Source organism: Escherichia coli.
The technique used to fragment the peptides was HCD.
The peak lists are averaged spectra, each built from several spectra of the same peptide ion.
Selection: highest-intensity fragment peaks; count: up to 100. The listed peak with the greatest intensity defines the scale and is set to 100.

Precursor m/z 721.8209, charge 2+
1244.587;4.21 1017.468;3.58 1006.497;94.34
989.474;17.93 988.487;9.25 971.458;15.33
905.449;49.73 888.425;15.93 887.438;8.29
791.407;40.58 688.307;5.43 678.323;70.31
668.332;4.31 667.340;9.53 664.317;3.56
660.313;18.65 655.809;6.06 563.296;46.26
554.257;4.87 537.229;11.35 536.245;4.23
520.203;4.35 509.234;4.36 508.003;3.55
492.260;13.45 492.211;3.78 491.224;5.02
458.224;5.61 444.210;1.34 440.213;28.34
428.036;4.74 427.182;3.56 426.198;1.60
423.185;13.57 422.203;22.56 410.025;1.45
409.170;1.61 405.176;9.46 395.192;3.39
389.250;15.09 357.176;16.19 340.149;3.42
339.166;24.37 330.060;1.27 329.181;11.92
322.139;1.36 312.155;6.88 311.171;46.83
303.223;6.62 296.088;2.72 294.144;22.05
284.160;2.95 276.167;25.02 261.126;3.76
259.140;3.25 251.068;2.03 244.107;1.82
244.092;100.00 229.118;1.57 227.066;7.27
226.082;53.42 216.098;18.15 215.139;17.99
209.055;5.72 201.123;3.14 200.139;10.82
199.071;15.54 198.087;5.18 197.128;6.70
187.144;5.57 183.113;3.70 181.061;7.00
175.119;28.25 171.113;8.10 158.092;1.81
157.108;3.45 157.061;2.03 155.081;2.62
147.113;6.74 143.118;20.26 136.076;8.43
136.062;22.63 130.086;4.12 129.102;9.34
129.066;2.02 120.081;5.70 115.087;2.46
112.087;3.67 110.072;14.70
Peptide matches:
- ENIT(ph)NLDACITR	99%
PTMs: phosphorylation on T4; Chemical formula: C55H96N17O24PS; Matched intensity: 57%; Backbone bonds with an ion: 10 of 11; Organism: Escherichia coli; Stretches of unproven order: E1-N2
Assignments: b2 at 244.092 | y6 at 678.323 | b2-H2O at 226.082 | y8 at 905.449 | y5 at 563.296 | y7 at 791.407 | b4-H3PO4 at 440.213 | y1 at 175.119 | y2 at 276.167 | b3-H2O at 339.166 | y6-H2O at 660.313 | a2 at 216.098 | internal IT at 215.139 | b3 at 357.176 | y8-NH3 at 888.425 | y3 at 389.250 | y4 at 492.260 | a3 at 329.181 | b6-H3PO4 at 667.340 | y9-H3PO4 at 988.487 | y8-H2O at 887.438 | b2-NH3 at 227.066 | internal IT-H2O at 197.128 | internal IT-CO at 187.144 | b5-H3PO4 at 554.257 | b6-H3PO4 iso1 at 668.332 | imm. R-NH3 at 112.087 | y1-H2O at 157.108 | b3-NH3 at 340.149 | y2-NH3 at 259.140 | internal LD-CO at 201.123 | y1-NH3 at 158.092 | internal LD at 229.118